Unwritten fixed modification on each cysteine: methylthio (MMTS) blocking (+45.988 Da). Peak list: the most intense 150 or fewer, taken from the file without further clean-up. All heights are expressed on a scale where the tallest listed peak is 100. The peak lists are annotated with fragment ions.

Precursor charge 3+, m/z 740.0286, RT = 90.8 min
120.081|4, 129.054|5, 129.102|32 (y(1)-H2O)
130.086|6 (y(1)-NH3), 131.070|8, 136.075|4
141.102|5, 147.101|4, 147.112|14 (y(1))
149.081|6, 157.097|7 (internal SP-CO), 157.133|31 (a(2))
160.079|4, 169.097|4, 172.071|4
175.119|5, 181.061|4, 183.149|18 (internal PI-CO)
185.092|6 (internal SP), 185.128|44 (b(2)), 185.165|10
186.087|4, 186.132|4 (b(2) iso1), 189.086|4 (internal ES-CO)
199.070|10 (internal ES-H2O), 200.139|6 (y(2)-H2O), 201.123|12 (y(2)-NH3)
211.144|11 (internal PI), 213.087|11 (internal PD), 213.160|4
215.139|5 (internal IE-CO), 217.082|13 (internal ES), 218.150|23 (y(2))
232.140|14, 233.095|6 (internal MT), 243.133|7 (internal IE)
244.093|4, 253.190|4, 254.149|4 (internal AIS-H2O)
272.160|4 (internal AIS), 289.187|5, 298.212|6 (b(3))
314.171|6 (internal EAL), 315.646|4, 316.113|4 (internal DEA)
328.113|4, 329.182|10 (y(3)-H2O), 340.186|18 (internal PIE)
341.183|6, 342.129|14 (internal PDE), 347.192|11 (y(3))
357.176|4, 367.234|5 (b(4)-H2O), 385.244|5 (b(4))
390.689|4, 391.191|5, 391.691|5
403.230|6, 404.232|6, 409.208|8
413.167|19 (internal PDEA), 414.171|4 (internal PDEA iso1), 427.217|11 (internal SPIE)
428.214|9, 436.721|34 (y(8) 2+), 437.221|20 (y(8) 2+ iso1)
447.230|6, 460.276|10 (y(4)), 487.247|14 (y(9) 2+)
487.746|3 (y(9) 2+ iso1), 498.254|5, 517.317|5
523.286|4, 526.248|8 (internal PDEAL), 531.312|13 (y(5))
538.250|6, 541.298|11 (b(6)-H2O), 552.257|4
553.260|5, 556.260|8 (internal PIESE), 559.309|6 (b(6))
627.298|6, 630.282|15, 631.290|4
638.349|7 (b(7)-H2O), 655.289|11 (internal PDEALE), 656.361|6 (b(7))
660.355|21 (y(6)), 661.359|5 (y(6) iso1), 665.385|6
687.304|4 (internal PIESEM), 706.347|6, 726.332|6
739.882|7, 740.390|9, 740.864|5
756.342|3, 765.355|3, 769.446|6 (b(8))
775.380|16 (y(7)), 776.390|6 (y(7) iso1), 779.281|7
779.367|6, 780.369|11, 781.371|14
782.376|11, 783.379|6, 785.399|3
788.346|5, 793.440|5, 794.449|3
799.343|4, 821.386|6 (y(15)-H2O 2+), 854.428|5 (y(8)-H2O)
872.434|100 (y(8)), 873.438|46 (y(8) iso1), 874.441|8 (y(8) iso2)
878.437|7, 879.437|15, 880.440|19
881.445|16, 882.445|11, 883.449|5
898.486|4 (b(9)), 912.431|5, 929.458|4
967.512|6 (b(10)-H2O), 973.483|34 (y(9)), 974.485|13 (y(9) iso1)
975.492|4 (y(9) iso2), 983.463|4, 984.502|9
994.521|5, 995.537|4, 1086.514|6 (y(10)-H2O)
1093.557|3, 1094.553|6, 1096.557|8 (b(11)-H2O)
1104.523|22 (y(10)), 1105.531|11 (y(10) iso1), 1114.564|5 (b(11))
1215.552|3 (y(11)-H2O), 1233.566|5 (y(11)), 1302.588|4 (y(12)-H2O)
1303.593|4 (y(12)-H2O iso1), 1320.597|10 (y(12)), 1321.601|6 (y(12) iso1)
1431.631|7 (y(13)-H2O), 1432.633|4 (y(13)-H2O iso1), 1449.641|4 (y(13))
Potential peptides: {"IAISSSPIESEMTPDEALEAK": "near certain, 99%"}
Modified residues: none
Theoretical neutral mass: 2217.0722 Da
Error: -3.7 ppm
Intensity explained: 67%
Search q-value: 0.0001
Taxon: Marchantia polymorpha

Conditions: Species of origin: Marchantia polymorpha. Cleaved with trypsin. Spectra from Orbitrap Exploris 480, fragmentation method HCD.